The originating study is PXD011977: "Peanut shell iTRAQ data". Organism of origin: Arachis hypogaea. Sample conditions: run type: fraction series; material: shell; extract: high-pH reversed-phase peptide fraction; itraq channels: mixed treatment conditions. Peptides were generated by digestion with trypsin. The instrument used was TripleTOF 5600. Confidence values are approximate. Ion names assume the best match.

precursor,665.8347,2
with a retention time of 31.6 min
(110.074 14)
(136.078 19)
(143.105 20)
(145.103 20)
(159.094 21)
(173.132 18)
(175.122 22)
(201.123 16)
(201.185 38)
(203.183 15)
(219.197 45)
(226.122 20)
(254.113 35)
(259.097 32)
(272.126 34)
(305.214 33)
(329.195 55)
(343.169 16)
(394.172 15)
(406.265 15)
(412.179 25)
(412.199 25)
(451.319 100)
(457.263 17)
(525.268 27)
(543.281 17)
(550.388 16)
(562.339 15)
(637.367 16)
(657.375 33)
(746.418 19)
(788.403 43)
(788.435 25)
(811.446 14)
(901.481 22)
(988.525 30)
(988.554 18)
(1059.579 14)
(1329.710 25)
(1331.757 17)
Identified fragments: y1 = 175.12, b3-H2O = 254.11, b3 = 272.13, y3 = 329.20, b4 = 343.17, b5-H2O = 412.18, y4 = 457.26, b6-H2O = 525.27, b6 = 543.28, y6 = 657.38, y7 = 788.40, y8 = 901.48, y9 = 988.53, y10 = 1059.58
Proposed peptide: (ac)-ASAASLMSLQPGR [99%]
PTMs: acetylation on the N-terminus
Formula: C55H95N17O19S
Calculated mass: 1329.6711 Da
Bonds covered: 8 of 12
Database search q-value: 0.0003
Order not fixed by the main ion series: A1-A3, S8-L9, P11-G12